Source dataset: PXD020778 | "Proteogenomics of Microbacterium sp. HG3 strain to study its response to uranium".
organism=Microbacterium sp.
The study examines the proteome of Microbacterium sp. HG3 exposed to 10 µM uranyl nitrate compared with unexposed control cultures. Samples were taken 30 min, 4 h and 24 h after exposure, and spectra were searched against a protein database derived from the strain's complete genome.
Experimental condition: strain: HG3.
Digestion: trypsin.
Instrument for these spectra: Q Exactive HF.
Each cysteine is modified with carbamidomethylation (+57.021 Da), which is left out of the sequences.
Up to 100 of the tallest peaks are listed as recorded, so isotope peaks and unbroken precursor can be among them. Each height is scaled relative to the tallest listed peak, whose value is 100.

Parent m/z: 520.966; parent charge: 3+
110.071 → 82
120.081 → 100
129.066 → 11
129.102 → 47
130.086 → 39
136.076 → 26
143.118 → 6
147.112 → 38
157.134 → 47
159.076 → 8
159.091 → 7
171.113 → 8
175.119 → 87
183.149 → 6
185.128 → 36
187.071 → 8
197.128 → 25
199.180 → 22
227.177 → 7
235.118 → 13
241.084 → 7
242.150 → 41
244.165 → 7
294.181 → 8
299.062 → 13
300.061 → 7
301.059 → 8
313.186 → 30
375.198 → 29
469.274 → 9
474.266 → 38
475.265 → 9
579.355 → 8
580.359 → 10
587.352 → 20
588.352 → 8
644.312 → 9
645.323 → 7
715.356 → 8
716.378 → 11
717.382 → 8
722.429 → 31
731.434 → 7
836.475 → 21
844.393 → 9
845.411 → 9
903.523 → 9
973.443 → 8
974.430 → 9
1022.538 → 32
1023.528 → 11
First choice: GAIALLGENPRPPGAK
Assignment confidence: near certain
Modified residues: none; Chemical formula: C69H117N21O20; Monoisotopic mass: 1559.8784 Da; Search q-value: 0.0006; Order taken from the database: G1-A2, G7-E8, P10-R11, P12-A15
Peak identities: y1-H2O 129.102 | b3 242.150 | y1-NH3 130.086 | y1 147.112 | y10 1022.538 | y7 722.429 | b4 313.186 | y8 836.475 | b2 129.066 | y5 469.274